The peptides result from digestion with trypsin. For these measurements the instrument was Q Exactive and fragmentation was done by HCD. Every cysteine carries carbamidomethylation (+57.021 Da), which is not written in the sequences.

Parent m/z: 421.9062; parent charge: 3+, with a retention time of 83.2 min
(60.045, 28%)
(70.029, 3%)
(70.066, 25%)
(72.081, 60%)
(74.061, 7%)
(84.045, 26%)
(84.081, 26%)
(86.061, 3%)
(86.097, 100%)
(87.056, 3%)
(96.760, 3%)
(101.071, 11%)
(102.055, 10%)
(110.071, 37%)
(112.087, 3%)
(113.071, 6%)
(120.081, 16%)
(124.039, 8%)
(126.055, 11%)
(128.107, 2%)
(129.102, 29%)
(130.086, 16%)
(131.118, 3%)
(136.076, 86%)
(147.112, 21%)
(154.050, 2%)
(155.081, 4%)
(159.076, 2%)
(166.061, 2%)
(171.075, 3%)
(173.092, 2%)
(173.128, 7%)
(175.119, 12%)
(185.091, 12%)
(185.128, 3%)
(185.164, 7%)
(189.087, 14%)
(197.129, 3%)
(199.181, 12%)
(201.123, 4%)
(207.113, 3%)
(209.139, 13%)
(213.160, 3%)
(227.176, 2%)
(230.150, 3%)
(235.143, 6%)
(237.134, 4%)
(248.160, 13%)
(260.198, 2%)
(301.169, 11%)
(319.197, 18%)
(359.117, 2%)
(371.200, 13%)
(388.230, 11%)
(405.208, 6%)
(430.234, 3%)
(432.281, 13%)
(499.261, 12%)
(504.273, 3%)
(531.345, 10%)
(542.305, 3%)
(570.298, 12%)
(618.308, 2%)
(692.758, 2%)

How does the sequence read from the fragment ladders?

A precursor at m/z 421.9062 with charge 3+ means a neutral mass of 1262.697 Da.

Series: y; read from: C-terminus; start: water plus a proton (19.018):
y1 147.112: +128.094 = K
y2 248.160: +101.048 = T
y3 319.197: +71.037 = A
y4 432.281: +113.084 = L/I
y5 531.345: +99.064 = V
The gap from the last y ion to the whole peptide (MH+) is 732.36, which corresponds to an unread stretch

b ladder, read from the N-terminal end, beginning with a proton (1.007):
b(n) 371.200: +370.193 = an unread stretch
b(n) 499.261: +128.061 = Q
b(n) 570.298: +71.037 = A

Given the precursor mass, the b ion at 570.298 and the y ion at 531.345 break bonds that are 163.07 apart: Y

These steps get as far as <gap 370.193>QAYVLATK, leaving the gaps open. I and L are not distinguished.

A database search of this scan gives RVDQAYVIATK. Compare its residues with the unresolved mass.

RVD accounts for the 370.193 gap (calc. 370.196).
Whole peptide: calculated 1262.698 Da, measured 1262.697.

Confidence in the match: very strong, 99%
Fragment assignments:
imm. V	72.081
y1^2	74.061
imm. Q-NH3	84.045
imm. K-NH3	84.081
imm. L/I	86.097
imm. Q	101.071
imm. R-NH3	112.087
b2-NH3^2	120.081
y1-H2O	129.102
y1-NH3	130.086
imm. Y	136.076
y1	147.112
internal AT-H2O	155.081
internal AT	173.092
internal IA	185.128
internal VI-CO	185.164
internal VI	213.160
y2-H2O	230.150
y2	248.160
y3	319.197
b3	371.200
y4	432.281
b4	499.261
y5	531.345
a5	542.305
b5	570.298